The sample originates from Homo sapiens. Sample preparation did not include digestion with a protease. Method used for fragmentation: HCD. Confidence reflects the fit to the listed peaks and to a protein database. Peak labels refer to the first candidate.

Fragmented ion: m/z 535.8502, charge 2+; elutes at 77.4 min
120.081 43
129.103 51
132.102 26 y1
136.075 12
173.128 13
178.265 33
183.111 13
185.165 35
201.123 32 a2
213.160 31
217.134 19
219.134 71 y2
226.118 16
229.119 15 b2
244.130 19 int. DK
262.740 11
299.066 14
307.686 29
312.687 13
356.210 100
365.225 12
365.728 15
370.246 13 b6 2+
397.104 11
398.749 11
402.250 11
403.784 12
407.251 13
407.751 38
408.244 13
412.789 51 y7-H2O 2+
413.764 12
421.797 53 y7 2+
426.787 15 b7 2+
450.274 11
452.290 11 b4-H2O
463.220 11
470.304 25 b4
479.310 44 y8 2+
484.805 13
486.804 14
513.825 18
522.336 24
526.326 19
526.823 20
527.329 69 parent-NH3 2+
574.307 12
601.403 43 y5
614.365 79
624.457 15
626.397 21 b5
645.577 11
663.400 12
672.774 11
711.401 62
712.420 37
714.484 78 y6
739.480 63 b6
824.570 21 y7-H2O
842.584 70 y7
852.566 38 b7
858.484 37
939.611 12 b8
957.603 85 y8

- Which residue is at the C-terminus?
  Leucine or isoleucine (L/I).

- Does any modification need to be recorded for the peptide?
  No, none.

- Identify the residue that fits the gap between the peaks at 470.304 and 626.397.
  They sit 156.093 apart, and that matches arginine (R) (residue mass 156.101).

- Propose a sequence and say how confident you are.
  1. LDKIRLISL (prob. 99%)

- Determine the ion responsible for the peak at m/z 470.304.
  At m/z 470.304 the ion is b4, which denotes the first 4 residues (LDKI), charge 1+.

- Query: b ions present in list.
  b2, b4, b5, b6, b7 and b8.